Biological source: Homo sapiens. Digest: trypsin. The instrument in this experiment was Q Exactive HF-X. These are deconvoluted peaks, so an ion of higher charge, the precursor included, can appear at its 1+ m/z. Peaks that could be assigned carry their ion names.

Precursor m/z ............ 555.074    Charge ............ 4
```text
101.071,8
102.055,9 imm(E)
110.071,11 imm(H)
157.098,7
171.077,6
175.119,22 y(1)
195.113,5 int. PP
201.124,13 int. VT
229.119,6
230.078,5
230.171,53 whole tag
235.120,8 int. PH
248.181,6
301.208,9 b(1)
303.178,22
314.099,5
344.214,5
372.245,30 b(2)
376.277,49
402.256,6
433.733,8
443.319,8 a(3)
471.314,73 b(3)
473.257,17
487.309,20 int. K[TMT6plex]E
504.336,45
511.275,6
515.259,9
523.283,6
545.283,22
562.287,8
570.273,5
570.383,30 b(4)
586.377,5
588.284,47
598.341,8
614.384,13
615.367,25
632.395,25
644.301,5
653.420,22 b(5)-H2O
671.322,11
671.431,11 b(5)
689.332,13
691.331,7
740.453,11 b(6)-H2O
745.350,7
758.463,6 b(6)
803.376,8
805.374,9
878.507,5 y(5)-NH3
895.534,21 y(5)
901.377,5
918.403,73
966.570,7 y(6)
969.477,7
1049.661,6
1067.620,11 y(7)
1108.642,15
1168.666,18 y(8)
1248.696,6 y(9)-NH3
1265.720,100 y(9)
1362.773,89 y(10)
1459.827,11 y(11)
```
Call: [TMT6plex]-AAVVTSPPPTTAPHK[TMT6plex]ER
Reliability: confident, 99%
Close rivals: n/a
Mods: a TMT 6/10/11-plex tag on the N-terminus and a TMT 6/10/11-plex tag on K15 | Elemental formula: C93[13C]8H167N25[15N]2O28 | Calculated monoisotopic mass: 2216.2683 Da | Share of listed intensity explained: 53% | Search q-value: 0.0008 | Source protein: Alpha-adducin (ADD1, P35611) | Position in protein: 7-23 | Measured neutral mass: 2216.267 Da | Residues whose order the peaks leave open: P13-E16